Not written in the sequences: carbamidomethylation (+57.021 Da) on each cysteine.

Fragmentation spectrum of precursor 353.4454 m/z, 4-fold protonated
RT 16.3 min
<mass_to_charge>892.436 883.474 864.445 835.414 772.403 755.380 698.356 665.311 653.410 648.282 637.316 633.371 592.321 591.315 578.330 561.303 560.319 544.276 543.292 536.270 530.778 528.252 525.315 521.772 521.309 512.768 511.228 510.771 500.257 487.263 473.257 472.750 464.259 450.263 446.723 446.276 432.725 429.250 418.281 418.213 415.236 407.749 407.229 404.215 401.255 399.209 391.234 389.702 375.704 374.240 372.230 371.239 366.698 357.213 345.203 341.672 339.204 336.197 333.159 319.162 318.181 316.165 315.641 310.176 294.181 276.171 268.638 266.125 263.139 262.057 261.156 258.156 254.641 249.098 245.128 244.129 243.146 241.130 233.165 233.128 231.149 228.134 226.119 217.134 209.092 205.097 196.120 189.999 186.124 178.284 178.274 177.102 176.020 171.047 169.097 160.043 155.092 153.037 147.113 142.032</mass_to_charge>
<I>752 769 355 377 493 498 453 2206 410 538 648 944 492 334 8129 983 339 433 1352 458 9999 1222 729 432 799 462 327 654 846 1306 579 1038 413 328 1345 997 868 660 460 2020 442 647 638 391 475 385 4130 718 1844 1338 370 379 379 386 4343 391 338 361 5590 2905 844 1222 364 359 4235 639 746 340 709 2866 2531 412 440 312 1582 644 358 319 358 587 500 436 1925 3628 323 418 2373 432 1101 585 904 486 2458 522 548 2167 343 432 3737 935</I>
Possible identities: {"HQRNEIGGKPFK": "99%"}
Chemical formula: C62H99N21O17 | Monoisotopic mass: 1409.7528 Da | Share of listed intensity explained: 31% | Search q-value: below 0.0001 | Observed mass: 1409.752 Da
Peak assignments: 147.113 y1; 294.181 y2; 391.234 y3; 196.120 y3^2; 633.371 y6; 266.125 b2; 536.270 b4; 268.638 b4^2; 665.311 b5; 333.159 b5^2; 389.702 b6^2; 835.414 b7; 418.213 b7^2; 892.436 b8; 446.723 b8^2; 510.771 b9^2; 276.171 y2-H2O; 429.250 y8-H2O^2; 249.098 b2-NH3; 404.215 b3-H2O; 648.282 b5-NH3; 637.316 a5; 864.445 a8; 228.134 int(IGG); 243.146 int(GGK); 399.209 int(QRN); 528.252 int(QRNE)

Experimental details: Species in the dataset: Homo sapiens and Mus musculus. Conditions of this sample: genotype: JMJD5 catalytically dead mutant. Protease: trypsin. Acquisition: HCD on Orbitrap Fusion Lumos.